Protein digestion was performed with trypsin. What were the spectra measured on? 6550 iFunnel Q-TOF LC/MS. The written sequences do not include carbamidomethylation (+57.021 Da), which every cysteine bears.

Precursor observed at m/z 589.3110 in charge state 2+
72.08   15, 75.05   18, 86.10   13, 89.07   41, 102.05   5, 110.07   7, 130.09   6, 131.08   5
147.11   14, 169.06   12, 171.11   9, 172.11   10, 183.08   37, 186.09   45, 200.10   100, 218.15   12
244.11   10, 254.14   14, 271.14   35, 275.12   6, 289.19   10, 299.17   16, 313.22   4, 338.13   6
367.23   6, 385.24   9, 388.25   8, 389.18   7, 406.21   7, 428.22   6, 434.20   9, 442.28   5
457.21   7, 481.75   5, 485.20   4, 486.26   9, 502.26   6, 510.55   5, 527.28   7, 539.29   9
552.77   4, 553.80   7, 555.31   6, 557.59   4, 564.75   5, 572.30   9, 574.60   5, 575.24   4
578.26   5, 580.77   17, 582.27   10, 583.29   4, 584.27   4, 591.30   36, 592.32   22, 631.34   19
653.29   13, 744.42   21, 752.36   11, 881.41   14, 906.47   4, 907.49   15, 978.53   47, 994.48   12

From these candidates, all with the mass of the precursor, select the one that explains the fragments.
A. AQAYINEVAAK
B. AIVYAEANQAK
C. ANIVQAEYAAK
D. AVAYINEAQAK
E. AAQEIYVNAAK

Candidate A. Matched b and y ions stand at 12 for A, 3 for B, 6 for C, 4 for D and 6 for E.

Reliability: near certain
Explained peaks: 72.08 is Imm-V | 86.10 is Imm-L/I | 102.05 is Imm-E | 130.09 is y1-NH3 | 147.11 is y1 | 171.11 is VA internal | 172.11 is a2 | 183.08 is b2-NH3 | 200.10 is b2 | 218.15 is y2 | 271.14 is b3 | 289.19 is y3 | 388.25 is y4 | 406.21 is a4 | 434.20 is b4 | 553.80 is y10++ | 631.34 is y6 | 744.42 is y7 | 907.49 is y8 | 978.53 is y9